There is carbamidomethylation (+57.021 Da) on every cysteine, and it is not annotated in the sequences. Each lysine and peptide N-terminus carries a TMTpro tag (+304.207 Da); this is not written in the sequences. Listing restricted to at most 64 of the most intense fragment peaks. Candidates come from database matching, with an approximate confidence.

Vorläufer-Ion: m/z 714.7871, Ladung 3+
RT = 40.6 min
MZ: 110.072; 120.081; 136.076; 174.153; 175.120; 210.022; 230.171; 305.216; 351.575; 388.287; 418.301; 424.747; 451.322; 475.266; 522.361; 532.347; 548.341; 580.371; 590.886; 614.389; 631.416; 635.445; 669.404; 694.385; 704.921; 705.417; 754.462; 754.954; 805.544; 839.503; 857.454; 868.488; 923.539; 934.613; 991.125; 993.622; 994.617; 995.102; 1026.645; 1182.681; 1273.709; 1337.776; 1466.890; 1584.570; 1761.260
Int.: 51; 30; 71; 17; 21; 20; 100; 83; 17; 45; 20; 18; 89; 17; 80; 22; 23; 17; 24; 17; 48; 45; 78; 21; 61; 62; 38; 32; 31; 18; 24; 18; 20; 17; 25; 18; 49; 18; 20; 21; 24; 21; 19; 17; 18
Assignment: QKETLEAVLAK
Est. probability: 99%
Also possible: -
Modified residues: only the fixed ones
Theoretical neutral mass: 2141.3241 Da
Precursor mass error: +7.1 ppm
Explained intensity: 41%
Bonds covered: 7 of 10
Protein: L-fucose kinase (Fcsk, Q7TMC8)
Location: 1039-1049
Protein's organism: Mus musculus
Order taken from the database: Q1-E3, L5-E6
Matched peaks: 305.216 = whole tag | 451.322 = y1 | 522.361 = y2 | 548.341 = b4^2 | 635.445 = y3 | 669.404 = b6^2 | 704.921 = b7^2 | 705.417 = b7^2+i | 754.462 = b8^2 | 805.544 = y5 | 994.617 = b3

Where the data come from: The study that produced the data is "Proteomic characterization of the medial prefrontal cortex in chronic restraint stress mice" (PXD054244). The material is from Mus musculus. Conditions of this sample: material: medial prefrontal cortex. The digestion used trypsin. The measurements were made on Orbitrap Fusion Lumos.